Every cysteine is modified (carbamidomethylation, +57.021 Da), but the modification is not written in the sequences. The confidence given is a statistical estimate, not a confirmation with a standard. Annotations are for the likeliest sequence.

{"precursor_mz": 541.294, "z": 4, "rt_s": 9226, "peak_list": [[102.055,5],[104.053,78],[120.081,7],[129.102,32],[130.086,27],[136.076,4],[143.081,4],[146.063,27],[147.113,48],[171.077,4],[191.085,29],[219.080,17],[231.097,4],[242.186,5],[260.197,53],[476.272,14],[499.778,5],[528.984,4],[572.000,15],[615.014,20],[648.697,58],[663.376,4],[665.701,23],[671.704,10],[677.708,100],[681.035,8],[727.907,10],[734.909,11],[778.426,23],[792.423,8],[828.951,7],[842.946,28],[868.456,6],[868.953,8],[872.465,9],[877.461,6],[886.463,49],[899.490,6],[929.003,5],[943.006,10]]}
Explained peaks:
147.11	y1
260.20	y2
476.27	y4
528.98	y13+++
572.00	y14+++
615.01	y15+++
648.70	y16+++
677.71	y17+++
219.08	b2
129.10	y1-H2O
130.09	y1-NH3
242.19	y2-H2O
191.09	a2
231.10	internal TE
102.06	imm(E)
104.05	imm(M)
Top hit: MSTEEIIQRTRLLDSEIK, probability 90%
PTMs: none | Chemical formula: C91H160N26O32S | Theoretical neutral mass: 2161.1413 Da | Matched intensity: 65% | Bond coverage: 8 of 17

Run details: Organism of origin: Homo sapiens. Conditions of this sample: material: colorectal tissue, microdissected cells (FFPE); clinical group: adenoma. Proteins were cut into peptides with trypsin. Fragmentation mode: HCD.